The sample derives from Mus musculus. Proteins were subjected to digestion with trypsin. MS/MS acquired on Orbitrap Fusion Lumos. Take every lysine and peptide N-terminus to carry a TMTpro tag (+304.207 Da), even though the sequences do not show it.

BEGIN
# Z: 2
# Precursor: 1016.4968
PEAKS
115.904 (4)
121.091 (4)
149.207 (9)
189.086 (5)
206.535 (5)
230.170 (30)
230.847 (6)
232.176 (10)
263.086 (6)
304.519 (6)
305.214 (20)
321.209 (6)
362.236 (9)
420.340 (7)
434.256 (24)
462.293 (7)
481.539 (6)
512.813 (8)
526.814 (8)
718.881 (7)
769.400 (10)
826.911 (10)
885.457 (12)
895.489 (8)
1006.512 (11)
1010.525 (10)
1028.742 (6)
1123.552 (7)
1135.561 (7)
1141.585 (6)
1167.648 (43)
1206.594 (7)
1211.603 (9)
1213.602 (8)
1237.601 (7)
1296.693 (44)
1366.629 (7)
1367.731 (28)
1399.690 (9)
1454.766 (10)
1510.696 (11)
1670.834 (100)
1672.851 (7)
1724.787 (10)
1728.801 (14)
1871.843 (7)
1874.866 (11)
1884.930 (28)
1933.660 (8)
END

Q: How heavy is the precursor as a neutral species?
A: (m/z − 1.00728) × 2 = 2030.979 Da.

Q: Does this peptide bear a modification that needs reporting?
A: No reportable modification.

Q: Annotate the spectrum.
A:
y2: 263.086
b1: 434.256
b5: 1167.648
b6: 1296.693
b7: 1367.731
b8: 1454.766
b10: 1670.834
b11++: 885.457
b12: 1884.930
b8-H2O++: 718.881
b9-H2O++: 769.400
b10-H2O++: 826.911
internal ST: 189.086
cleaved tag: 305.214

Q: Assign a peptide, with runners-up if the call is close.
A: EGKEDEASTDVDE [near certain]

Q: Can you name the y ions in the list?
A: y2.